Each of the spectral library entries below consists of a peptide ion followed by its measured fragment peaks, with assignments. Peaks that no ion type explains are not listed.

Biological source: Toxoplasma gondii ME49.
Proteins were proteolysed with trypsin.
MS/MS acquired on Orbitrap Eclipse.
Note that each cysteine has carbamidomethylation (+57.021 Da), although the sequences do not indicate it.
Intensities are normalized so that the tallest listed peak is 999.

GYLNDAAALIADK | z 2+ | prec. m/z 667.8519
129.10 261 y(1)-H2O
130.09 66 y(1)-NH3
136.08 570 immonium Y
147.11 243 y(1)
157.13 136 internal AL-CO
185.13 148 internal AL
193.10 764 a(2)
221.09 493 b(2)
228.13 193 internal LN
262.14 143 y(2)
333.18 456 y(3)
334.18 142 b(3)
343.16 162 internal LND
372.15 103 internal NDAA
446.26 376 y(4)
559.34 142 y(5)
630.38 380 y(6)
688.29 104 b(7)-NH3
701.42 571 y(7)
772.45 490 y(8)
887.48 583 y(9)
1001.53 999 y(10)
1097.58 154 y(11)-NH3
1114.61 369 y(11)
Assignment confidence: very strong, 99%

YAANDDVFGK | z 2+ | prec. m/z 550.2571
84.08 104 immonium K-NH3
120.08 146 immonium F
129.10 189 y(1)-H2O
130.09 52 y(1)-NH3
136.08 999 immonium Y
147.11 94 y(1)
204.13 50 y(2)
207.11 370 a(2)
235.11 187 b(2)
351.20 131 y(3)
416.14 45 internal ANDD
565.30 41 y(5)
680.33 80 y(6)
794.36 100 y(7)
865.40 358 y(8)
936.44 235 y(9)
Assignment confidence: very strong, 99%